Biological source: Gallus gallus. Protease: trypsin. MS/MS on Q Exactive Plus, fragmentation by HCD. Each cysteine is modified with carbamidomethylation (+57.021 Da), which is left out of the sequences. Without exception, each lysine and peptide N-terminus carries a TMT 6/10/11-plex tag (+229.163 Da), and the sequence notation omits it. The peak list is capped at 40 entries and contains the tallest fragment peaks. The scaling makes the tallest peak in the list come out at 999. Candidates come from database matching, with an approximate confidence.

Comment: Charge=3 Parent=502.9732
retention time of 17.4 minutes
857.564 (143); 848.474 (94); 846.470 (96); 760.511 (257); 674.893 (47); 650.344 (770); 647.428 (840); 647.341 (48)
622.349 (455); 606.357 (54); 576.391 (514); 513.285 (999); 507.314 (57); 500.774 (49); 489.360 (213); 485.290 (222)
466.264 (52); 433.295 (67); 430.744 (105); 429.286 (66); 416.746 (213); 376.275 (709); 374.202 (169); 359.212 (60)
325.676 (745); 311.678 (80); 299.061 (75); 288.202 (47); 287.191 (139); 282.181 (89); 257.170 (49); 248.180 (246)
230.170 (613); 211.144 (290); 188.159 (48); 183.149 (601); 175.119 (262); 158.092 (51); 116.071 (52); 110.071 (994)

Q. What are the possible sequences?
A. GPEHPLASLK
Chance of being right: 99%

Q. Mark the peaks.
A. immonium H = 110.07, internal PL-CO = 183.15, internal PL = 211.14, whole tag = 230.17, internal PLA = 282.18, b1 = 287.19, b4++ = 325.68, b5++ = 374.20, y1 = 376.28, y6++ = 429.29, b6++ = 430.74, b7++ = 466.26, a3 = 485.29, y2 = 489.36, b8-H2O++ = 500.77, b3 = 513.29, y3 = 576.39, a4 = 622.35, y4 = 647.43, b4 = 650.34, y5 = 760.51, y6 = 857.56

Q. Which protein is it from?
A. Family with sequence similarity 120 member C (FAM120C, A0A8V1AA09), residues 238 to 247.